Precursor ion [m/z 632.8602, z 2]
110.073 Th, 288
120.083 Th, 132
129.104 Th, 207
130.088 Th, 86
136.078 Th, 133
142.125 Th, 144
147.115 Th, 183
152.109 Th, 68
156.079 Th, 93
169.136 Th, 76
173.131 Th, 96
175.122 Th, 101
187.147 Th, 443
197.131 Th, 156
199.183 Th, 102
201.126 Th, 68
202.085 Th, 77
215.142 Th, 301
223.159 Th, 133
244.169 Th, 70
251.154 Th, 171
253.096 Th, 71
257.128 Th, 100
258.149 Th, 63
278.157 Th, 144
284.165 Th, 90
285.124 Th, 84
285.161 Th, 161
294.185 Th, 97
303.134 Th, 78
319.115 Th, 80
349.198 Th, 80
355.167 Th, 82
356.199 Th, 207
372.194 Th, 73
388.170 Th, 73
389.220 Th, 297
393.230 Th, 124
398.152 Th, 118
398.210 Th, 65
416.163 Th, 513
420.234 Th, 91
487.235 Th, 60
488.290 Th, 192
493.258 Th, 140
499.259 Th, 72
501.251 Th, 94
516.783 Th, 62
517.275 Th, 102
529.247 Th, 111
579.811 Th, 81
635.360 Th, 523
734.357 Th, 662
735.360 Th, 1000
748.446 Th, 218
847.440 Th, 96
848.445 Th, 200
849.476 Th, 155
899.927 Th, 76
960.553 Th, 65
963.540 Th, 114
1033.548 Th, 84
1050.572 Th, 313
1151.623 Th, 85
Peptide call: LTSNTIFVNQK
Confidence in the match: secure
Modified residues: none | Precursor error: +18.6 ppm | Intensity explained: 39% | Bonds covered: 8 of 10 | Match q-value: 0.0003 | Protein match: Endopeptidase p60 (CNY62_03815, A0A1D2L2U8) | Position in protein: 106-116 | Species: Brochothrix thermosphacta | Neutral mass: 1263.706 Da
Fragment matches:
110.073 Th, 288 <unknown>
120.083 Th, 132 <imm F>
129.104 Th, 207 <y1-H2O>
130.088 Th, 86 <y1-NH3>
136.078 Th, 133 <unknown>
142.125 Th, 144 <unknown>
147.115 Th, 183 <y1>
152.109 Th, 68 <unknown>
156.079 Th, 93 <unknown>
169.136 Th, 76 <unknown>
173.131 Th, 96 <unknown>
175.122 Th, 101 <unknown>
187.147 Th, 443 <a2>
197.131 Th, 156 <b2-H2O>
199.183 Th, 102 <unknown>
201.126 Th, 68 <unknown>
202.085 Th, 77 <unknown>
215.142 Th, 301 <b2>
223.159 Th, 133 <unknown>
244.169 Th, 70 <unknown>
251.154 Th, 171 <unknown>
253.096 Th, 71 <unknown>
257.128 Th, 100 <unknown>
258.149 Th, 63 <y2-NH3>
278.157 Th, 144 <unknown>
284.165 Th, 90 <b3-H2O>
285.124 Th, 84 <int. TSN-H2O>
285.161 Th, 161 <unknown>
294.185 Th, 97 <unknown>
303.134 Th, 78 <int. TSN>
319.115 Th, 80 <unknown>
349.198 Th, 80 <unknown>
355.167 Th, 82 <unknown>
356.199 Th, 207 <unknown>
372.194 Th, 73 <y3-NH3>
388.170 Th, 73 <unknown>
389.220 Th, 297 <y3>
393.230 Th, 124 <unknown>
398.152 Th, 118 <unknown>
398.210 Th, 65 <b4-H2O>
416.163 Th, 513 <unknown>
420.234 Th, 91 <unknown>
487.235 Th, 60 <unknown>
488.290 Th, 192 <y4>
493.258 Th, 140 <unknown>
499.259 Th, 72 <b5-H2O>
501.251 Th, 94 <unknown>
516.783 Th, 62 <y9-H2O(2+)>
517.275 Th, 102 <y9-NH3(2+)>
529.247 Th, 111 <unknown>
579.811 Th, 81 <unknown>
635.360 Th, 523 <y5>
734.357 Th, 662 <unknown>
735.360 Th, 1000 <unknown>
748.446 Th, 218 <y6>
847.440 Th, 96 <unknown>
848.445 Th, 200 <unknown>
849.476 Th, 155 <unknown>
899.927 Th, 76 <unknown>
960.553 Th, 65 <unknown>
963.540 Th, 114 <y8>
1033.548 Th, 84 <y9-NH3>
1050.572 Th, 313 <y9>
1151.623 Th, 85 <y10>
Probably co-isolated: YDHLPEDAFR (2+, m/z 631.80): 175.12 y1 | 393.23 y3 | 416.16 b3 | 529.25 b4 | 734.36 y6 | 847.44 y7

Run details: The sample: material: bacterial cells; medium: meat simulation medium; time: exponential growth phase. Peptides were produced with trypsin as the protease. MS instrument: Q Exactive HF-X | fragmentation: HCD.